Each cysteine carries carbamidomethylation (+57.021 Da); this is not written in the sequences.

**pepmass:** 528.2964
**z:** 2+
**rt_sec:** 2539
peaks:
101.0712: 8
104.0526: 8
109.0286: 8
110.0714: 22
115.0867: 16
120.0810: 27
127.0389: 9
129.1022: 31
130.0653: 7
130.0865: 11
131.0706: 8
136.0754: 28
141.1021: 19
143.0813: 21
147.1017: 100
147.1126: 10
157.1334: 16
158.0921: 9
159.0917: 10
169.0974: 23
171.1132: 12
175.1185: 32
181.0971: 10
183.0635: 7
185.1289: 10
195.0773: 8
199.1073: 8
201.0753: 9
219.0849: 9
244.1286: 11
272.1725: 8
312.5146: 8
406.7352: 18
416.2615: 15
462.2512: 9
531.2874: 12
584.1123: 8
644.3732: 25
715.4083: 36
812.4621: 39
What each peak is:
y1 +R 175.1185
y3 +QL 416.2615
y4 +D 531.2874
y5 +I 644.3732
y6 +A 715.4083
y7 +P 812.4621
y7++ 406.7352
b2 +AA 143.0813
b3 +T 244.1286
y1-NH3 158.0921
a2 115.0867
imm. Q 101.0712
Best candidate: AATPAIDQLR
Match confidence: firm
Mods: none
Chemical formula: C45H78N14O15
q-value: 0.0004
Protein: TOG domain-containing protein (CHLRE_06g278219v5, A0A2K3DP87)
Stretches of unproven order: Q8-L9

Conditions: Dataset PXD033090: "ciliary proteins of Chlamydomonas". The sample analysed here came from Chlamydomonas reinhardtii. Cilia isolated by pH shock deciliation and sucrose gradient; RIPA lysis, acetone precipitation, reduction/alkylation, trypsin digestion in SDC; nano-LC C18 (EASY-nLC1200) on Q Exactive HF-X, DDA top 20 HCD; label-free quantification. Conditions of this sample: strain: 21gr (CC-1690, mt+); genotype: wild type; material: cilia. Proteolysis was carried out with trypsin. The method of fragmentation was HCD.